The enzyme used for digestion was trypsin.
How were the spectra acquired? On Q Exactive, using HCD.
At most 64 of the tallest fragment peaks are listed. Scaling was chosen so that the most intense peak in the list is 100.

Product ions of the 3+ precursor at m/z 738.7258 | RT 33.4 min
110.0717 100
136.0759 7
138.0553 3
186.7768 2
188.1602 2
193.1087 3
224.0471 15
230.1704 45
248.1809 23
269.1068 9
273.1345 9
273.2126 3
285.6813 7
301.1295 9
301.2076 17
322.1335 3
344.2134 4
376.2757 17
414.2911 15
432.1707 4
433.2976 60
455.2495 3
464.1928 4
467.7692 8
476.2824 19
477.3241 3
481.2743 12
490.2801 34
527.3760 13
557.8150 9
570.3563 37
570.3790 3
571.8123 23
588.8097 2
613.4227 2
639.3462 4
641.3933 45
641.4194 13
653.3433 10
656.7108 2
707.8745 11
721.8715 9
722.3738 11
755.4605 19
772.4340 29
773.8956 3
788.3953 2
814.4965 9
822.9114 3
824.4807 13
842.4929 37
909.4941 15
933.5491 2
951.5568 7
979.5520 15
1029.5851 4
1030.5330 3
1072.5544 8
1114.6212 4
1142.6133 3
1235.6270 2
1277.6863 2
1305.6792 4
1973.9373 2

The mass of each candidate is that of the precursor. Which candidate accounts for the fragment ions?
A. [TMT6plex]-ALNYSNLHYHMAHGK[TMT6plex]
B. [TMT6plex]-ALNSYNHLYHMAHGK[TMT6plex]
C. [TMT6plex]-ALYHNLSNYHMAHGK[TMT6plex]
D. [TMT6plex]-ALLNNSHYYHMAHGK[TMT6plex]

Option: D; peptide: [TMT6plex]-ALLNNSHYYHMAHGK[TMT6plex].

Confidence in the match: firm
Fragment matches:
110.07	immonium H
433.30	y2
230.17	cleaved tag
641.39	y4
842.49	b6
570.36	y3
490.28	b7^2+
772.43	y5
571.81	b8^2+
755.46	b5
376.28	y1
301.21	b1
979.55	b7
909.49	y6
414.29	b2
824.48	b6-H2O
527.38	b3
641.42	b4
481.27	b7-H2O^2+
722.37	b10^2+ M+1
653.34	b9^2+
269.11	int(HM)
814.50	a6
721.87	b10^2+
301.13	int(HY)
273.13	int(HY-CO)
1072.55	y7
136.08	immonium Y
951.56	a7
285.68	y3^2+
1114.62	a8
464.19	int(HYY)
1305.68	b9
432.17	int(YHM)
273.21	a1
1142.61	b8
455.25	y6^2+
822.91	b12^2+
1277.69	a9
1235.63	y8
613.42	a4